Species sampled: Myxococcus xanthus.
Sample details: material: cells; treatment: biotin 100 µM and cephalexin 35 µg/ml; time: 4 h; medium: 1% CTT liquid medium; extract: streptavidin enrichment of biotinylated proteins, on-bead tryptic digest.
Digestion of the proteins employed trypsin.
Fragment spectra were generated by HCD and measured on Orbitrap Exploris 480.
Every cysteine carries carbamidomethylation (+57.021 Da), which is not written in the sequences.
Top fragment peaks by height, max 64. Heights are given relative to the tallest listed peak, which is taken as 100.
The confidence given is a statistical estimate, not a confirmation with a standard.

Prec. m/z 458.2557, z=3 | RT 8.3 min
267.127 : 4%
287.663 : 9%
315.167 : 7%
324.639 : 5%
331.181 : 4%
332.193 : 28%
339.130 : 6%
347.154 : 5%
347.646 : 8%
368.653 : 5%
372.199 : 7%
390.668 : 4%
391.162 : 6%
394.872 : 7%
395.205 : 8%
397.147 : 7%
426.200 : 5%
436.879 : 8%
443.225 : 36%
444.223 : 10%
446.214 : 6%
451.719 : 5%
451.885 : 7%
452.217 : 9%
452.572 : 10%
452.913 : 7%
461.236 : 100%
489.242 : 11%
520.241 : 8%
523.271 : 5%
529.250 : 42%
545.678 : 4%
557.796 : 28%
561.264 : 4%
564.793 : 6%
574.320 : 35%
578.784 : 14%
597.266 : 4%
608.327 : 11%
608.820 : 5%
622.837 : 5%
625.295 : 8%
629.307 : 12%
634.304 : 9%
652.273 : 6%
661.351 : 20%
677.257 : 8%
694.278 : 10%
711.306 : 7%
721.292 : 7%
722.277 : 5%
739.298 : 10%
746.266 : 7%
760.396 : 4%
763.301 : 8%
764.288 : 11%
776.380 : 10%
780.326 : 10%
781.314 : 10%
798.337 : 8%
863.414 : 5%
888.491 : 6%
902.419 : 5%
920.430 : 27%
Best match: KVQEKSAINEAR
ID confidence: highly likely
Modified residues: none
Formula: C57H101N19O20
Theoretical neutral mass: 1371.7470 Da
Error: -1.3 ppm
Neutral mass: 1371.745 Da
Peaks accounted for: 489.242 [y4+], 760.396 [y7+], 888.491 [y8+], 622.837 [y11++], 564.793 [y10-NH3++], 452.572 [prec-NH3+++]
Likely co-fragmented peptide: NTVHGSDSLENAK [z=3] - 315.167 [b3+], 332.193 [y3+], 461.236 [y4+], 574.320 [y5+], 661.351 [y6+], 711.306 [b7+], 776.380 [y7+], 798.337 [b8+], 863.414 [y8+], 920.430 [y9+]